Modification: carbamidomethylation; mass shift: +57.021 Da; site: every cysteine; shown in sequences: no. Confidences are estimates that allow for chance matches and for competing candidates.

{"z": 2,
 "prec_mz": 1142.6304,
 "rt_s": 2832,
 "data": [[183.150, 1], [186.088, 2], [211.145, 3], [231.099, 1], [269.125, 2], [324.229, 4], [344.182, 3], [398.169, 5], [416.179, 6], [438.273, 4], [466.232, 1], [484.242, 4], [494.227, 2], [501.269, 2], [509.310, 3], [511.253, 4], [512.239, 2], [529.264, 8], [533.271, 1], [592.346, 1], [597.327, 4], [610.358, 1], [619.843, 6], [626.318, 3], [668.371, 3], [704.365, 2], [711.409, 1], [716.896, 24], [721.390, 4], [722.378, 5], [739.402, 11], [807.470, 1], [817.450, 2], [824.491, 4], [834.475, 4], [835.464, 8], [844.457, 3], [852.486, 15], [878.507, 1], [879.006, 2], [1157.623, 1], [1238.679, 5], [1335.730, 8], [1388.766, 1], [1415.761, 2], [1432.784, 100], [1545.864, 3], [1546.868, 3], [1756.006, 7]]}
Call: NATELPLLPPPPSLPTIGAETR
Conf.: highly likely
Elemental formula: C103H170N26O32
Mass error: -0.5 ppm
Bond coverage: 10 of 21
Protein match: Histone-lysine N-methyltransferase SETD5 (SETD5, Q9C0A6)
Residues: 419-440
Species: Homo sapiens
Measured neutral mass: 2283.246 Da
Order not fixed by the main ion series: N1-A2, T3-E4, P11-L14, P15-I17, G18-R22
Peak annotations: 1432.784 -> y14; 716.896 -> y14²⁺; 852.486 -> b8; 739.402 -> b7; 529.264 -> b5; 835.464 -> b8-NH3; 1335.730 -> y13; 1756.006 -> y17; 416.179 -> b4; 619.843 -> y12²⁺; 722.378 -> b7-NH3; 1238.679 -> y12; 398.169 -> b4-H2O; 324.229 -> int. LPL; 511.253 -> b5-H2O; 834.475 -> b8-H2O; 721.390 -> b7-H2O; 824.491 -> a8; 626.318 -> b6; 844.457 -> y8; 668.371 -> y13²⁺; 211.145 -> int. LP; 1546.868 -> y15 M+1; 344.182 -> int. TEL; 1545.864 -> y15; 501.269 -> a5; 1415.761 -> y14-NH3; 269.125 -> b3-H2O; 512.239 -> b5-NH3; 186.088 -> b2; 879.006 -> y17²⁺ M+1; 711.409 -> a7; 231.099 -> int. TE; 533.271 -> y5; 183.150 -> int. LP-CO; 878.507 -> y17²⁺

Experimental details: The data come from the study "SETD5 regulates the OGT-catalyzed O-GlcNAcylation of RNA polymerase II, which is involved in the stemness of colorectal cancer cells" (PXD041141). The sample was sourced from Homo sapiens. The sample: strain: HEK293T; material: cells, anti-FLAG immunoprecipitate (SETD5 gel band); genotype: Flag-SETD5 and OGT overexpression; treatment: Thiamet-G (OGA inhibitor); extract: anti-FLAG immunoprecipitation, in-gel tryptic digest. The protease here was trypsin. Spectra were recorded on Orbitrap Fusion Lumos using HCD fragmentation.